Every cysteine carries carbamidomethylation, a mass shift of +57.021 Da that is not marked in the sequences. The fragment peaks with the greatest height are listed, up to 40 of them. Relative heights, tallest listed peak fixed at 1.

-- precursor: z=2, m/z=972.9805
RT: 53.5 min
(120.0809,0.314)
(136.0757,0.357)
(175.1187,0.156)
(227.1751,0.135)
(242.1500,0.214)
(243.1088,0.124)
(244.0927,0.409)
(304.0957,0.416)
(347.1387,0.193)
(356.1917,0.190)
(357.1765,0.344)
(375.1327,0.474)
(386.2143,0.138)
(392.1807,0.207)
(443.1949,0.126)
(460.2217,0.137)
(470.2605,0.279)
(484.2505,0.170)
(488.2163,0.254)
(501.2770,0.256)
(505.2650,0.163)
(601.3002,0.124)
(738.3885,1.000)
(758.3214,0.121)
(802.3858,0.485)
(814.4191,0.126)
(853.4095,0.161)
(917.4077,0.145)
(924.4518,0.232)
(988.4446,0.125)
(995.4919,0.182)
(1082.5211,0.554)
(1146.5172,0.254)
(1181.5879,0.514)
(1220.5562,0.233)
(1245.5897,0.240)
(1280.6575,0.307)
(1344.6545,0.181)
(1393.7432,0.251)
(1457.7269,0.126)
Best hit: MDGAILVVSAADGPM[Oxidation]PQTR
Certainty: 99%
Modifications: oxidation on M15 | Precursor mass error: +1.0 ppm | Intensity explained: 77% | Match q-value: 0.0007 | Protein: Elongation factor Tu (tuf, P33171) | Location: 99-117 | Measured neutral mass: 1943.946 Da | Stretches of unproven order: M1-G3, S9-A10, G13-M15, P16-T18
Explained peaks: y7-64 at 738.3885, y11-64 at 1082.5211, y12-64 at 1181.5879, y7 at 802.3858, b4 at 375.1327, b3 at 304.0957, int(DGA) at 244.0927, int(DGAI) at 357.1765, y13-64 at 1280.6575, y4 at 501.2770, b5 at 488.2163, y11 at 1146.5172, y14-64 at 1393.7432, y12 at 1245.5897, y9-64 at 924.4518, int(GAI) at 242.1500, a4 at 347.1387, y10-64 at 995.4919, y13 at 1344.6545, y4-17 at 484.2505, y8-64 at 853.4095, y1 at 175.1187, y8 at 917.4077, y3-18 at 386.2143, a5 at 460.2217, y14 at 1457.7269, y9 at 988.4446, b6 at 601.3002

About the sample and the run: In terms of species, the sample is from Synechococcus elongatus PCC 7942 = FACHB-805. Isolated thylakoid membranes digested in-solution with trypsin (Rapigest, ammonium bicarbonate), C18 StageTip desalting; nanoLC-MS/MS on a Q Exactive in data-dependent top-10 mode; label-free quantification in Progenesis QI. Conditions of this sample: strain: PCC 7942; material: isolated thylakoid membranes; genotype: wild type; medium: BG11; treatment: growth light (40 µmol photons m-2 s-1); time: 14 days. The digestion used trypsin. Mass spectrometer: Q Exactive.